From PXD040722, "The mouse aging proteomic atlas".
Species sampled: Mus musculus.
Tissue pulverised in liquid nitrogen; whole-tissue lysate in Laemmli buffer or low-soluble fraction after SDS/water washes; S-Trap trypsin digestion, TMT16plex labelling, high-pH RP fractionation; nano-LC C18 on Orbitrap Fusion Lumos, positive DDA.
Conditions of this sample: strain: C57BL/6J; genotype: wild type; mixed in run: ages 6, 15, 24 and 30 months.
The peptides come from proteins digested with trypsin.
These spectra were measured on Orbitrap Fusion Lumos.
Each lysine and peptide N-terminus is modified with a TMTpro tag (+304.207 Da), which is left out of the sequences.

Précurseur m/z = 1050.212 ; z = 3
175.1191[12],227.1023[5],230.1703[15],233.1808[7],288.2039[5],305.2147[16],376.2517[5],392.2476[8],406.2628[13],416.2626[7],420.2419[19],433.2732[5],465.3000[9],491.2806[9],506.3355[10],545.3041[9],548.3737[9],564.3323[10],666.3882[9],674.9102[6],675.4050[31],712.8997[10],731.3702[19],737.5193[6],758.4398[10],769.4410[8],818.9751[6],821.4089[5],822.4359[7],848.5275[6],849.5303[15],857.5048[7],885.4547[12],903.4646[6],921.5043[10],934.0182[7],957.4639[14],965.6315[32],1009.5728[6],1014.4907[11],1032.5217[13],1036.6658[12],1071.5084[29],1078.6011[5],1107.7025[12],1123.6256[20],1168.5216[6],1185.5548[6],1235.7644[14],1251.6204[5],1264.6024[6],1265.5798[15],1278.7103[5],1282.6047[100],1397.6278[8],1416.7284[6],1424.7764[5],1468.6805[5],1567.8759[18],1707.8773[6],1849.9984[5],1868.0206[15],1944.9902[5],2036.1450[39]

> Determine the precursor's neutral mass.
Using (m/z − 1.00728) × 3, the mass is 3147.614 Da.

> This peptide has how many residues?
Residues: 23.

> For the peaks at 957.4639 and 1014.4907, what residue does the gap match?
Subtraction gives 57.0268, which matches the residue mass of glycine (G) (57.0215).

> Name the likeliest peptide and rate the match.
KIDAAQNW[+31.9898]LADPNGGPEGEEQIR - good, 90%

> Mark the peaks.
y(1) = 175.1191, y(2) = 288.2039, y(3) = 416.2626, y(4) = 545.3041, y(6) = 731.3702, y(8) = 957.4639, y(9) = 1014.4907, y(10) = 1071.5084, y(11) = 1185.5548, y(12) = 1282.6047, y(13) = 1397.6278, y(14) = 1468.6805, b(1) = 737.5193, b(3) = 965.6315, b(4) = 1036.6658, b(5) = 1107.7025, b(6) = 1235.7644, b(7)^2 = 675.4050, b(8) = 1567.8759, b(11)^2 = 934.0182, y(11)-NH3 = 1168.5216, y(12)-H2O = 1264.6024, y(12)-NH3 = 1265.5798, b(11)-NH3 = 1849.9984, PE internal = 227.1023, intact tag = 305.2147

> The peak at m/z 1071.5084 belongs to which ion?
m/z 1071.5084 is identified as y(10), representing the last 10 residues (GGPEGEEQIR), charge 1+.